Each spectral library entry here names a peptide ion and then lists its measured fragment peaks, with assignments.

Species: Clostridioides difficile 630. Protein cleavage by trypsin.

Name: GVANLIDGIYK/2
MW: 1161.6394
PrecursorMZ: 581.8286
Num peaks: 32
310.175 2 y2
339.168 1
410.239 4
438.235 6 b5-NH3
455.261 2 b5
480.282 17 y4
484.828 1
519.578 1
523.324 2
536.402 1
542.172 1
546.409 1
551.318 3 b6-NH3
554.709 1
562.104 1
566.785 1
569.356 2
570.450 1
572.705 1
577.296 1 y5-H2O
577.792 1
578.992 1
579.963 1
587.378 1
591.820 1
595.309 24 y5
708.394 100 y6
821.477 22 y7
935.520 29 y8
989.526 13 y9-NH3
1006.558 58 y9
2773.000 17
P(correct): 0.99

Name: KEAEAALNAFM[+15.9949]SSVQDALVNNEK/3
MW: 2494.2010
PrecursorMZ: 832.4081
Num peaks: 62
390.197 2 y3
393.883 1
401.236 1
440.212 1 b4-H2O
457.206 1 VNNE internal
468.729 1
476.857 2
480.191 1 NAFM[+15.9949] internal
487.216 7 y4-NH3
491.261 1
494.254 2
496.490 2
497.503 1
504.241 34 y4
506.238 1
507.895 1
515.769 1
516.352 1
517.278 1
526.418 1
529.261 4 b5
536.241 1
538.417 1
545.121 1
547.743 1
549.199 1
552.276 1
554.240 1
554.310 1
556.030 1
556.254 2
558.601 1
559.103 1
561.272 1
561.851 1
574.904 2
575.386 1
584.187 2
585.344 1
586.283 3 y5-NH3
594.276 1
597.272 1
597.427 1
598.767 1
603.311 37 y5
713.384 20 b7
716.393 40 y6
787.432 51 y7
902.460 69 y8
996.461 19
1013.488 100 y9-NH3
1030.519 47 y9
1045.528 25 b10
1129.588 42 y10
1216.617 29 y11
1303.648 67 y12
1698.525 21
3371.969 35
3410.174 17
4262.415 20
4338.974 21
4384.961 16
P(correct): 0.99

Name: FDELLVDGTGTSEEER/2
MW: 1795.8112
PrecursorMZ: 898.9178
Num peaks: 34
471.250 1
618.313 2 b5
649.279 4 y5
750.326 6 y6
779.415 1
789.338 2 y7-H2O
807.348 20 y7
886.352 4
890.384 1
903.379 2
908.395 9 y8
921.394 1
929.395 4
947.407 22 y9-H2O
965.415 100 y9
1018.404 1
1044.416 5
1054.430 2
1062.429 19 y10-H2O
1080.441 63 y10
1143.487 4
1161.496 19 y11-H2O
1165.457 3
1179.511 60 y11
1226.581 1
1274.582 6 y12-H2O
1292.598 22 y12
1405.684 5 y13
1529.647 1
1692.814 3
1692.854 1
1749.887 2
1790.743 3
2664.254 2
P(correct): 0.99